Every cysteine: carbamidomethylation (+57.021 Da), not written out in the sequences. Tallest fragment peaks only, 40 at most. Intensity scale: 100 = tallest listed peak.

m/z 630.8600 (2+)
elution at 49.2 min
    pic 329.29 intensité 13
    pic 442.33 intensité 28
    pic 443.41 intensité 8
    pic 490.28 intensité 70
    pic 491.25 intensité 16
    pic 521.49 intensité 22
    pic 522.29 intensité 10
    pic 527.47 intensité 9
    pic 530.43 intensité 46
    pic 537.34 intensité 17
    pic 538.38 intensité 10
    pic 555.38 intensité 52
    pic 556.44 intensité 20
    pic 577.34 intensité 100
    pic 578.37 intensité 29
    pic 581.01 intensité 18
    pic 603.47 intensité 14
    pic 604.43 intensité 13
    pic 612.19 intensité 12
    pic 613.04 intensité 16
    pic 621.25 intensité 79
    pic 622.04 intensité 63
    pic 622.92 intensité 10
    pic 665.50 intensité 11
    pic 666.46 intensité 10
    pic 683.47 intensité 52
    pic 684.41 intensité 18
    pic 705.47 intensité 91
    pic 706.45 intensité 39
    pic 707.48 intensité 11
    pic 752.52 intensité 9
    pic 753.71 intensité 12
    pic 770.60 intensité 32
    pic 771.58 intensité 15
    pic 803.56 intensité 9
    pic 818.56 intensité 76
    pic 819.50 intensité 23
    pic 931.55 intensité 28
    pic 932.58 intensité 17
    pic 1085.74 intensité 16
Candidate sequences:
  SIGALNQVRFR - 0.75
Precursor neutral mass: 1259.705 Da
Interpreted peaks: [(329.29, "b4"), (442.33, "b5"), (443.41, "b5 M+1"), (577.34, "y4"), (578.37, "y4 M+1"), (684.41, "b7"), (705.47, "y5"), (706.45, "y5 M+1"), (819.50, "y6"), (932.58, "y7")]

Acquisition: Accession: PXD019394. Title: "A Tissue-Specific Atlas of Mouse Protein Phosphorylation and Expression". The sample under study is from Mus musculus. Sample conditions: run type: fraction series; material: brain; extract: whole proteome, in-gel tryptic digest; fraction: 5. Protein cleavage by trypsin. Fragmentation was carried out by CID, with LTQ Orbitrap as the instrument. Fragment tolerance: 0.5 m/z.